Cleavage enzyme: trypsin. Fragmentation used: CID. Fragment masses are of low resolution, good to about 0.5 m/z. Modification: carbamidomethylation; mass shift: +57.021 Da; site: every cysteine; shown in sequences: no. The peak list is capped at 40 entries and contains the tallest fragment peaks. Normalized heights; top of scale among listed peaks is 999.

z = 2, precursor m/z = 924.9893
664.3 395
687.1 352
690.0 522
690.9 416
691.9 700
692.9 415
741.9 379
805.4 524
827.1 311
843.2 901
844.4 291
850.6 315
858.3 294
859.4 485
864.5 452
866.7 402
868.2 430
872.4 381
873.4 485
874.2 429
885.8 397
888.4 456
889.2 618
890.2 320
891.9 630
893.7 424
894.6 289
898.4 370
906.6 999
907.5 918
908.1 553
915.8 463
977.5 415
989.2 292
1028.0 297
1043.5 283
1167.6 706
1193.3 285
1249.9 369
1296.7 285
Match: DGVTATDLVLTVTQM[Oxidation]LR
Certainty: 0.60
Alternatives: another sequence or form (0.40)
Annotated peaks: 915.8 [p-H2O(2+)], 864.5 [y(7)], 977.5 [y(8)], 664.3 [y(5)], 872.4 [b(9)], 858.3 [y(16)-H2O(2+)]